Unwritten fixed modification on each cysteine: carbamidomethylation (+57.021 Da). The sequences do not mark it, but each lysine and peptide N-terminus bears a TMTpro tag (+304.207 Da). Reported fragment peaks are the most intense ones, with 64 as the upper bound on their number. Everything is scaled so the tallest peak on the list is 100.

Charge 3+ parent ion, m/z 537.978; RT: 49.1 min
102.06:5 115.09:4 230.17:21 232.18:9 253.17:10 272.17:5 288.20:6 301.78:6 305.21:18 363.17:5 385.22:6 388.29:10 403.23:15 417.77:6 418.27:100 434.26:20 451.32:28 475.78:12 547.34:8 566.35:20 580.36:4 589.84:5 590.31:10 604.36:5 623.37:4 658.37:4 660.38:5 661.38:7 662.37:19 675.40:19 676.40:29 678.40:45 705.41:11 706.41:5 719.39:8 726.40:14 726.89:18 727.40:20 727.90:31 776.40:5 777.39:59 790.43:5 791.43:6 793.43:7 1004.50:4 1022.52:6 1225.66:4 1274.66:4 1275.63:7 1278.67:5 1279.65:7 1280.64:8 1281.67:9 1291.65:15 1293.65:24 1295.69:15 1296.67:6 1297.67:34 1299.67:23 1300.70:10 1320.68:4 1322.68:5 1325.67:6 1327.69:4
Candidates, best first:
1. ELDDLRDK, probability 0.99
Mods: only the fixed ones
Share of listed intensity explained: 36%
Cleavages seen: 6 of 7
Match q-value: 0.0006
Residues whose order the peaks leave open: L5-R6
Peak annotations:
mz,ion
418.27,y4++
777.39,b4
451.32,y1
566.35,y2
434.26,b1
662.37,b3
305.21,intact tag
475.78,y5++
705.41,y3-NH3
547.34,b2
385.22,internal-DLR
102.06,Imm-E
589.84,y7++

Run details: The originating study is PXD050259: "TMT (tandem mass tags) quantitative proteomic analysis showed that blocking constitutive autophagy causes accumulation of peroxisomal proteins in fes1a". Species of origin: Arabidopsis thaliana. Experimental condition: material: seedlings; medium: MS solid medium. Cleavage enzyme: trypsin. The instrument in this experiment was Q Exactive HF; ions were fragmented by HCD.